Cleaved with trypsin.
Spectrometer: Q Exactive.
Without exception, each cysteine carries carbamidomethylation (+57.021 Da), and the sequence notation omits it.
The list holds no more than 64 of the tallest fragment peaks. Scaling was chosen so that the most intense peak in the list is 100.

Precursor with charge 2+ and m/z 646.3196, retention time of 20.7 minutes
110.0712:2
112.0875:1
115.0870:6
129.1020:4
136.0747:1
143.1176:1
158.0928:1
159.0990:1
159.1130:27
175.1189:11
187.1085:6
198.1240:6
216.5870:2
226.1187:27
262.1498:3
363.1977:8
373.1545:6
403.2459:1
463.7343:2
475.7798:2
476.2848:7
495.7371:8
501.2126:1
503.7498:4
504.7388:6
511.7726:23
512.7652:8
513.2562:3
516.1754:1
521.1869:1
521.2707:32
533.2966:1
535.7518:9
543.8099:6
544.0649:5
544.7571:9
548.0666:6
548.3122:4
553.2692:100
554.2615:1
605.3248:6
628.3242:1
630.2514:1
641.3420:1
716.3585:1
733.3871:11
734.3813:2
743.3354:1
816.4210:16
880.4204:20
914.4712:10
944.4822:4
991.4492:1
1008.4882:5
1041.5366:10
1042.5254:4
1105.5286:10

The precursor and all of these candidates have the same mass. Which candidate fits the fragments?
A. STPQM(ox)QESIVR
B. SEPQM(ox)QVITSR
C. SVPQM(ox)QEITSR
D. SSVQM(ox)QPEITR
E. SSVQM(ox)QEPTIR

Option: C; peptide: SVPQM(ox)QEITSR. Number of matched b and y ions: 2 for A, 4 for B, 12 for C, 1 for D and 1 for E.

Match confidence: high
Assigned peaks:
m/z 175.12: y1
m/z 262.15: y2
m/z 363.20: y3
m/z 476.28: y4
m/z 605.32: y5
m/z 733.39: y6
m/z 880.42: y7
m/z 1008.49: y8
m/z 504.74: y8(2+)
m/z 1105.53: y9
m/z 553.27: y9(2+)
m/z 187.11: b2
m/z 158.09: y1-17
m/z 716.36: y6-17
m/z 816.42: y7-64
m/z 944.48: y8-64
m/z 991.45: y8-17
m/z 495.74: y8-18(2+)
m/z 1041.54: y9-64
m/z 521.27: y9-64(2+)
m/z 544.76: y9-17(2+)
m/z 159.11: a2
m/z 198.12: int(PQ-28)
m/z 226.12: int(PQ)
m/z 373.15: int(PQM(ox))
m/z 501.21: int(PQM(ox)Q)
m/z 630.25: int(PQM(ox)QE)
m/z 743.34: int(PQM(ox)QEI)
m/z 112.09: imm R-17